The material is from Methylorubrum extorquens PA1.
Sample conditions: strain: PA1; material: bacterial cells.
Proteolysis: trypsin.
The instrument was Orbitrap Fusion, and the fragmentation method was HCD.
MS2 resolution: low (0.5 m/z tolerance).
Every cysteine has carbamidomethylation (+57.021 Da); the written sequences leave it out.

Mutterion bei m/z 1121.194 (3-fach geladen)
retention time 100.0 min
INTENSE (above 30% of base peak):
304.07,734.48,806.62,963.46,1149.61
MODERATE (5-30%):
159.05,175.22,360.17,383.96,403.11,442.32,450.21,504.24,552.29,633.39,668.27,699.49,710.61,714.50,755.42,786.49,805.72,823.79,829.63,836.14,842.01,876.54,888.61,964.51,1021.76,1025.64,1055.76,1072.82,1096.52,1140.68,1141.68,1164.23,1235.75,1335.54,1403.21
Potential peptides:
#1 LAPSVTWANEAVLEAQCADGEWSAATETVER (0.90)
Modifications: only the fixed ones | Calculated monoisotopic mass: 3360.5568 Da | Intensity explained: 49% | Bonds covered: 12 of 30 | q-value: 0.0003 | Stretches of unproven order: L1-W7, A8-A11, V12-D19, G20-E21
Assigned peaks:
m/z 159.05: imm W
m/z 175.22: y1
m/z 304.07: y2
m/z 403.11: y3
m/z 450.21: b5-H2O
m/z 504.24: y4
m/z 633.39: y5
m/z 734.48: y6
m/z 755.42: b7
m/z 876.54: y8
m/z 963.46: y9
m/z 964.51: y9 13C
m/z 1140.68: b11
m/z 1141.68: b11 13C
m/z 1149.61: y10
m/z 1335.54: y12